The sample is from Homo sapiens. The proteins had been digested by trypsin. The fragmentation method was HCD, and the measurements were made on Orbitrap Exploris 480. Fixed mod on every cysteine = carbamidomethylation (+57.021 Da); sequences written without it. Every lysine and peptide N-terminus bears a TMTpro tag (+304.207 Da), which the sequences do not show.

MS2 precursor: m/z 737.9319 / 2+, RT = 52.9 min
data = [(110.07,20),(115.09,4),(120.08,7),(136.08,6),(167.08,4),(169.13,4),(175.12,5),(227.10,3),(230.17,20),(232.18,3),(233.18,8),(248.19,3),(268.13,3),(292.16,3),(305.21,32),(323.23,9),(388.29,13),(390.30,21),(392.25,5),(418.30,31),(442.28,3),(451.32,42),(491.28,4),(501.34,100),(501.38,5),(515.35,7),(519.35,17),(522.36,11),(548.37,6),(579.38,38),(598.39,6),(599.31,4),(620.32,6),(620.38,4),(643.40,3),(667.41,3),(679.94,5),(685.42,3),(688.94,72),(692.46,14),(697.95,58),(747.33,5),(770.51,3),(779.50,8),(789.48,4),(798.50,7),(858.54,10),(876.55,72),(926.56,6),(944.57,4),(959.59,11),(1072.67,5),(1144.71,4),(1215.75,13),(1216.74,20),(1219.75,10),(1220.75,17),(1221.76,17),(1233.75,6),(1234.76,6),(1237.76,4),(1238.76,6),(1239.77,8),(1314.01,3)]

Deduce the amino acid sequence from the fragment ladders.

A neutral mass of 1473.849 Da follows from the precursor at m/z 737.9319 with charge 2+.

y ladder, read from the C-terminal end, beginning with water plus a proton (19.018):
y1 451.32: +432.30 = K(+304.21)
y2 522.36: +71.04 = A
y3 579.38: +57.02 = G
y4 692.46: +113.08 = L/I
y5 779.50: +87.04 = S
y6 876.55: +97.05 = P
Beyond the last y ion, up to the whole peptide (MH+): 598.31 = a gap that could be F + M(+15.99), or M + Y, after taking off the terminal +304.21

In the b series, reading runs from the N-terminus and begins at a proton (1.007):
b1 418.30: +417.29 = L/I with the terminal +304.21
b2 599.31: +181.01 = T(+79.97)

So the match is LT[+79.9663]PSIGAK, and its mass works out to 1473.845 Da. Telling L from I takes more than these masses.

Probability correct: 0.99
What each peak is: b2-H3PO4 501.34, y6 876.55, precursor-H3PO4²⁺ 688.94, y1 451.32, y3 579.38, intact tag 305.21, b1 418.30, a1 390.30, y4 692.46, y2 522.36, y7-H3PO4 959.59, y6-H2O 858.54, y5 779.50, b5-H3PO4 798.50, b3-H3PO4 598.39, b7-H3PO4 926.56, b2 599.31, b4-H3PO4 685.42